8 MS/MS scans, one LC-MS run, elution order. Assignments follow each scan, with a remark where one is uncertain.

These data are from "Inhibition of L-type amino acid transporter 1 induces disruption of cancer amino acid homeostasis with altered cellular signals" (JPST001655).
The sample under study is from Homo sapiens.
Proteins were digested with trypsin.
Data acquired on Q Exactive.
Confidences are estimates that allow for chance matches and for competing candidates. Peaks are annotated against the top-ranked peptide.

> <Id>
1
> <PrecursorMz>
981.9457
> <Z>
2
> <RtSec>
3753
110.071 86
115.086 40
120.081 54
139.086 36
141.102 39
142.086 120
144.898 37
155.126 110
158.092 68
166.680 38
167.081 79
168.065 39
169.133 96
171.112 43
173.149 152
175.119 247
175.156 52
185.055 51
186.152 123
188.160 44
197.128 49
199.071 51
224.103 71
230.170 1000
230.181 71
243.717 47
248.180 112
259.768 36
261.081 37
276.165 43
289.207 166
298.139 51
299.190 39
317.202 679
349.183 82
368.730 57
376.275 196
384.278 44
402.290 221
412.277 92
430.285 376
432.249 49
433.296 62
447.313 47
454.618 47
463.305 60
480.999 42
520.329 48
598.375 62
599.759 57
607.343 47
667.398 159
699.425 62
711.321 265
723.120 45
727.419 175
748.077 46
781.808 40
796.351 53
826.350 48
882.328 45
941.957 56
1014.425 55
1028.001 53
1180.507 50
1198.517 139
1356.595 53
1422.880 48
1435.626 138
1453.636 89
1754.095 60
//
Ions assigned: 175.12 y(1) +R, 276.17 y(2) +T, 711.32 y(5) +FC(+57.02)Q, 826.35 y(6) +D, 1014.43 y(8) +TS, 1198.52 y(10) +PS, 599.76 y(10)^2+, 317.20 b(1) +(+229.16)-S, 430.29 b(2) +L, 598.38 b(4) +PA, 158.09 y(1)-NH3, 1180.51 y(10)-H2O, 1435.63 y(13)-H3PO4, 412.28 b(2)-H2O, 667.40 b(5)-H3PO4, 289.21 a(1), 402.29 a(2), 120.08 F immonium, 230.17 intact tag
Call: (+229.16)-SLPAS(+79.97)PSTSDFC(+57.02)QTR [99%]
PTMs: a TMT 6/10/11-plex tag on the N-terminus, phosphorylation on S5 and carbamidomethylation on C12

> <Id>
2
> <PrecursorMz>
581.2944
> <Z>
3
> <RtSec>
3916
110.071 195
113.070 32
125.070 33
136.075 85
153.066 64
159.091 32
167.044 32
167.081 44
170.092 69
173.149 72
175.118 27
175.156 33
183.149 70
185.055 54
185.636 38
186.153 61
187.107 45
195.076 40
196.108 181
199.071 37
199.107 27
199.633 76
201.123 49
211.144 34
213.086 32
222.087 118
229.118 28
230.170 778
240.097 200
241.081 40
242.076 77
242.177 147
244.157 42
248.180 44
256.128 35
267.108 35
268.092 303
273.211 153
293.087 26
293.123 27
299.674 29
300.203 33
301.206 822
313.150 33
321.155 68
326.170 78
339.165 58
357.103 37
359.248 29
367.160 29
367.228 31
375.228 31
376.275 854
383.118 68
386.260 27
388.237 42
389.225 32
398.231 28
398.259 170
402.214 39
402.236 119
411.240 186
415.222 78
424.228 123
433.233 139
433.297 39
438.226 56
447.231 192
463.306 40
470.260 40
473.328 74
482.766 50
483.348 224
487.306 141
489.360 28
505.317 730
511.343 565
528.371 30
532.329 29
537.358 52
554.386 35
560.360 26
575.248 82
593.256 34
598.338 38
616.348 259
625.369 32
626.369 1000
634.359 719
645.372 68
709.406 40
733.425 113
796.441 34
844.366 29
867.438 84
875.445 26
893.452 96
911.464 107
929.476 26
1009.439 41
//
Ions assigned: 376.28 y(1) +K(+229.16), 505.32 y(2) +E, 634.36 y(3) +E, 733.43 y(4) +V, 301.21 b(1) +(+229.16)-A, 398.26 b(2) +P, 511.34 b(3) +I, 626.37 b(4) +D, 1009.44 b(7) +TS(+79.97)D, 359.25 y(1)-NH3, 487.31 y(2)-H2O, 244.16 y(2)-H2O^2+, 616.35 y(3)-H2O, 709.41 b(5)-H2O, 796.44 b(6)-H3PO4, 911.46 b(7)-H3PO4, 273.21 a(1), 483.35 a(3), 183.15 PI-CO internal, 201.12 ID-CO internal, 211.14 PI internal, 229.12 ID internal, 326.17 PID internal, 230.17 intact tag
Call: (+229.16)-APIDTS(+79.97)DVEEK(+229.16) [55%] / (+229.16)-APIDT(+79.97)SDVEEK(+229.16) [40%]
Localization is not certain.

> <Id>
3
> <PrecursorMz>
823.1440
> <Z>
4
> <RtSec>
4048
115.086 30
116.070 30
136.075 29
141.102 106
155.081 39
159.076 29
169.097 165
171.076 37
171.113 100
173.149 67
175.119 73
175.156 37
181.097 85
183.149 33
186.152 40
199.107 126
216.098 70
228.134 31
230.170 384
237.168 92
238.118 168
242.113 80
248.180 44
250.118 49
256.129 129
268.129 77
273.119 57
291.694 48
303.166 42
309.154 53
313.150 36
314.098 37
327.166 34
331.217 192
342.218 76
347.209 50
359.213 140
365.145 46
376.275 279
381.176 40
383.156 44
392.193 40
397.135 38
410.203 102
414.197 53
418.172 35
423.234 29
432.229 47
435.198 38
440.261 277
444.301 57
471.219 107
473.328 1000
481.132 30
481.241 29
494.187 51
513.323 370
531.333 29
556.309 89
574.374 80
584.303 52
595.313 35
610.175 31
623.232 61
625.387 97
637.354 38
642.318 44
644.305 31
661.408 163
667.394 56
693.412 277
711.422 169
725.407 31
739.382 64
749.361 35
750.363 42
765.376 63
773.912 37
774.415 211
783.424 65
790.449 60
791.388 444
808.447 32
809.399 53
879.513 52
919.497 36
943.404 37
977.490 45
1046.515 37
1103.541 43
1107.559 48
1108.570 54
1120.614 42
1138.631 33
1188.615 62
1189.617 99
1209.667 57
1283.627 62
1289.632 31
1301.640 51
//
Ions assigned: 376.28 y(1) +K(+229.16), 473.33 y(2) +P, 237.17 y(2)^2+, 574.37 y(3) +T, 661.41 y(4) +S, 790.45 y(5) +E, 919.50 y(6) +E, 331.22 b(1) +(+229.16)-T, 444.30 b(2) +L, 809.40 b(5) +S(+79.97)PT, 977.49 b(7) +PA, 1103.54 y(8)-H3PO4, 1301.64 y(10)-H3PO4, 513.32 b(3)-H3PO4, 711.42 b(5)-H3PO4, 791.39 b(5)-H2O, 879.51 b(7)-H3PO4, 1046.52 b(8)-H2O, 1138.63 b(10)-H3PO4, 1209.67 b(11)-H3PO4, 1289.63 b(11)-H2O, 238.12 PAS-H2O internal, 256.13 PAS internal, 273.12 SQG internal, 327.17 PASA internal, 414.20 PTSQ internal, 471.22 PTSQG internal, 481.13 PTS(+79.97)D internal, 584.30 PTSQGI internal, 610.18 PTS(+79.97)DE internal, 230.17 intact tag
Call: (+229.16)-TLS(+79.97)PTPASATAPTSQGIPTS(+79.97)DEESTPK(+229.16) [55%] / (+229.16)-TLSPT(+79.97)PASATAPTSQGIPTS(+79.97)DEESTPK(+229.16) [10%] / (+229.16)-TLS(+79.97)PTPASATAPTSQGIPT(+79.97)SDEESTPK(+229.16) [10%] / (+229.16)-TLS(+79.97)PTPASATAPTS(+79.97)QGIPTSDEESTPK(+229.16) [10%]
Localization is not certain.

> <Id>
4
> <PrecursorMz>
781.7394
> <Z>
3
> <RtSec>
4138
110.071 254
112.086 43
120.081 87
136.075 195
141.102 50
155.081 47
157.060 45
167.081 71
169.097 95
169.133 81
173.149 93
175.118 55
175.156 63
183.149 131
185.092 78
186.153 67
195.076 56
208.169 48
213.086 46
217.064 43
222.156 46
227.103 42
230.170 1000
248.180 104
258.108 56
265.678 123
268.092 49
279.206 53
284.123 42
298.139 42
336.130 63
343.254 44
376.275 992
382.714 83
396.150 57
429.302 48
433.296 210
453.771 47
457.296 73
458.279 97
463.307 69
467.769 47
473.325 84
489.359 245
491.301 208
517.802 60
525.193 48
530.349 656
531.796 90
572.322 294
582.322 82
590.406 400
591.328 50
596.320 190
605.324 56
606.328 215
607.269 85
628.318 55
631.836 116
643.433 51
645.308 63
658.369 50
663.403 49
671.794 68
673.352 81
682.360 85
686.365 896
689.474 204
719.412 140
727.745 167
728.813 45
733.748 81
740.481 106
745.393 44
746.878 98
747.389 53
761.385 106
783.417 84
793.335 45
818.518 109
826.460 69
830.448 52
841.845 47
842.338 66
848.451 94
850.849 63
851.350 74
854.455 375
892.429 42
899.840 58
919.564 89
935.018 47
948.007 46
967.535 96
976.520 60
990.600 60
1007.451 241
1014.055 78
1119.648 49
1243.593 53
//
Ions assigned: 376.28 y(1) +K(+229.16), 489.36 y(2) +L, 590.41 y(3) +T, 689.47 y(4) +V, 818.52 y(5) +E, 919.56 y(6) +T, 990.60 y(7) +A, 1119.65 y(8) +E, 935.02 y(15)-H3PO4^2+, 628.32 b(9)-H3PO4^2+, 112.09 R-NH3 immonium, 230.17 intact tag
Call: (+229.16)-M(+15.99)S(+79.97)RPEAVQEATEVTLK(+229.16) [99%]
PTMs: a TMT 6/10/11-plex tag on the N-terminus, oxidation on M1, phosphorylation on S2 and a TMT 6/10/11-plex tag on K16

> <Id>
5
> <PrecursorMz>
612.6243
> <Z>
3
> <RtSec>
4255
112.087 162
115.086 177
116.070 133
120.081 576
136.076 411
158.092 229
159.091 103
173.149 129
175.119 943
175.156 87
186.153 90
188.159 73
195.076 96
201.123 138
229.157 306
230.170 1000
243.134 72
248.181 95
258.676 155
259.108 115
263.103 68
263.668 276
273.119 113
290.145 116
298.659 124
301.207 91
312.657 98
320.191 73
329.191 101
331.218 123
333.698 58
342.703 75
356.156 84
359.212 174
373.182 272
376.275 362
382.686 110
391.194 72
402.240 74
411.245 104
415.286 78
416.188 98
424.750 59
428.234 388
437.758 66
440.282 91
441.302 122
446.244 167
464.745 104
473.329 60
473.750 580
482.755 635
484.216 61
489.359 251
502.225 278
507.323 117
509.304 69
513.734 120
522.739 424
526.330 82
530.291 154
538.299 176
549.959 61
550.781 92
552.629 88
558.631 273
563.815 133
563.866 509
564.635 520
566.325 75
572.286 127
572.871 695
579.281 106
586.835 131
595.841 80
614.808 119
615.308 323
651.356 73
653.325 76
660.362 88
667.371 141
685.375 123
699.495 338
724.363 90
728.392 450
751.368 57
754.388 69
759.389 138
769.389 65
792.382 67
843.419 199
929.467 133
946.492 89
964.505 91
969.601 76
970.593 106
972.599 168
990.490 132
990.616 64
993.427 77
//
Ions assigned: 175.12 y(1) +R, 290.15 y(2) +D, 301.21 b(1) +(+229.16)-A, 229.16 b(2)^2+ +R, 312.66 b(3)^2+ +S(+79.97), 522.74 b(7)^2+, 579.28 b(8)^2+ +L, 158.09 y(1)-NH3, 273.12 y(2)-NH3, 373.18 y(3)-CH4SO, 502.23 y(4)-CH4SO, 615.31 y(5)-CH4SO, 728.39 y(6)-CH4SO, 843.42 y(7)-CH4SO, 990.49 y(8)-CH4SO, 440.28 b(2)-NH3, 526.33 b(3)-H3PO4, 263.67 b(3)-H3PO4^2+, 342.70 b(5)-H3PO4^2+, 382.69 b(5)-H2O^2+, 946.49 b(7)-H3PO4, 473.75 b(7)-H3PO4^2+, 513.73 b(7)-H2O^2+, 530.29 b(8)-H3PO4^2+, 586.84 b(9)-H3PO4^2+, 651.36 b(10)-H3PO4^2+, 112.09 R-NH3 immonium, 120.08 F immonium, 230.17 intact tag
Call: (+229.16)-ARS(+79.97)GTFDLLEM(+15.99)DR [95%]
PTMs: a TMT 6/10/11-plex tag on the N-terminus, phosphorylation on S3 and oxidation on M11

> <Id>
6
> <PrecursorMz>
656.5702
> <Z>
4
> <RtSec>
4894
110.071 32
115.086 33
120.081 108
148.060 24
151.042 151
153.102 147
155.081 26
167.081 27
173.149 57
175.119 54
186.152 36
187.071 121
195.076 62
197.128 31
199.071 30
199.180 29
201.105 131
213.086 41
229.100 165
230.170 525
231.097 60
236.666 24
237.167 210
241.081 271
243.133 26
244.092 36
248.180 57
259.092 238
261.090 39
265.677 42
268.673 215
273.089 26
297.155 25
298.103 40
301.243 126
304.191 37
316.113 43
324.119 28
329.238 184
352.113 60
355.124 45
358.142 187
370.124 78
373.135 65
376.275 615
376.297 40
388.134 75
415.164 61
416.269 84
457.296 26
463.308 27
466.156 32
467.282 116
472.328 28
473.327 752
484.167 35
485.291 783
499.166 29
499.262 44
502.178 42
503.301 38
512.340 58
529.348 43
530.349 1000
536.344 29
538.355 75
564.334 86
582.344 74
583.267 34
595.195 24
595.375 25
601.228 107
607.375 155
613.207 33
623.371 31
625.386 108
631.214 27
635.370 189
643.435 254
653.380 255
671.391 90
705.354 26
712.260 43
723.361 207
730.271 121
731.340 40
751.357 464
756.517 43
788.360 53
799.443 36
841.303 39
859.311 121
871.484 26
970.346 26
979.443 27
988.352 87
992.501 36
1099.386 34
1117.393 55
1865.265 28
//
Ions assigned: 376.28 y(1) +K(+229.16), 473.33 y(2) +P, 237.17 y(2)^2+, 530.35 y(3) +G, 265.68 y(3)^2+, 643.44 y(4) +L, 756.52 y(5) +L, 329.24 b(1) +(+229.16)-V, 416.27 b(2) +S, 583.27 b(3) +S(+79.97), 751.36 b(5) +PA, 979.44 b(7) +PM, 512.34 y(3)-H2O, 485.29 b(3)-H3PO4, 582.34 b(4)-H3PO4, 653.38 b(5)-H3PO4, 301.24 a(1), 723.36 a(5), 155.08 GP internal, 187.07 EG internal, 201.11 PM-CO internal, 229.10 PM internal, 231.10 EE-CO internal, 241.08 EE-H2O internal, 243.13 EL internal, 244.09 EGG internal, 259.09 EE internal, 261.09 ME internal, 298.10 GEE-H2O internal, 316.11 GEE internal, 358.14 PME internal, 370.12 EEE-H2O internal, 373.14 EGGE internal, 388.13 EEE internal, 415.16 PMEG internal, 601.23 PMEGGE internal, 230.17 intact tag
Call: (+229.16)-VSS(+79.97)PAPMEGGEEEEELLGPK(+229.16) [98%]
PTMs: a TMT 6/10/11-plex tag on the N-terminus, phosphorylation on S3 and a TMT 6/10/11-plex tag on K20

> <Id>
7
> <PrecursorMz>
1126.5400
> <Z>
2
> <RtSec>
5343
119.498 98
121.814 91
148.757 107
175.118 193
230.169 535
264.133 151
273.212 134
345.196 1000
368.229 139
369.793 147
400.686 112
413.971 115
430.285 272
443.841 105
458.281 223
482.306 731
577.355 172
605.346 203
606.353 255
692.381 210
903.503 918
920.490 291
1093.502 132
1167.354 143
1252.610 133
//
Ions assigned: 175.12 y(1) +R, 482.31 y(4) +PPL, 345.20 b(1) +(+229.16)-D, 458.28 b(2) +L, 605.35 b(3) +F, 692.38 b(4) +S, 920.49 b(6) +LD, 368.23 y(3)-NH3, 903.50 y(9)-H3PO4, 430.29 a(2), 577.36 a(3), 230.17 intact tag
Call: (+229.16)-DLFSLDSEDPSPAS(+79.97)PPLR [55%] / (+229.16)-DLFSLDSEDPS(+79.97)PASPPLR [35%]
Localization is not certain.

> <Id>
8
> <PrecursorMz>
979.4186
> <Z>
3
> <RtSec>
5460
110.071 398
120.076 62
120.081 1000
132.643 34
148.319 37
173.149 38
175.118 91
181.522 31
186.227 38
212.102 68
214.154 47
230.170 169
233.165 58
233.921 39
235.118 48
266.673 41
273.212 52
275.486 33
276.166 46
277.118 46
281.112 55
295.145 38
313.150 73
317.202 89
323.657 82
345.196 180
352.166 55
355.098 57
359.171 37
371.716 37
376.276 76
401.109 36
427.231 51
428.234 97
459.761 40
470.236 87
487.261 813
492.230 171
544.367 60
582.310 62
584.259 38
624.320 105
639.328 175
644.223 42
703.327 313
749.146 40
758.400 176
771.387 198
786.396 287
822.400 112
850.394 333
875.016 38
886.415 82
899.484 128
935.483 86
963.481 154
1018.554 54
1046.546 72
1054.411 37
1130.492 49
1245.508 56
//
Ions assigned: 175.12 y(1) +R, 276.17 y(2) +T, 487.26 y(4) +PN, 624.32 y(5) +H, 771.39 y(6) +F, 886.42 y(7) +D, 1130.49 y(9) +ED, 1245.51 y(10) +D, 345.20 b(1) +(+229.16)-D, 492.23 b(2) +M(+15.99), 703.33 b(5) +PGG, 850.39 b(6) +F, 963.48 b(7) +L, 470.24 y(4)-NH3, 428.23 b(2)-CH4SO, 582.31 b(4)-CH4SO, 639.33 b(5)-CH4SO, 786.40 b(6)-CH4SO, 899.48 b(7)-CH4SO, 1046.55 b(8)-CH4SO, 317.20 a(1), 822.40 a(6), 935.48 a(7), 212.10 PN internal, 235.12 HP internal, 277.12 FE internal, 313.15 PNT internal, 359.17 PGGF internal, 110.07 H immonium, 120.08 F immonium, 230.17 intact tag
Call: (+229.16)-DM(+15.99)PGGFLFEGLS(+79.97)DDEDDFHPNTR [99%]
PTMs: a TMT 6/10/11-plex tag on the N-terminus, oxidation on M2 and phosphorylation on S12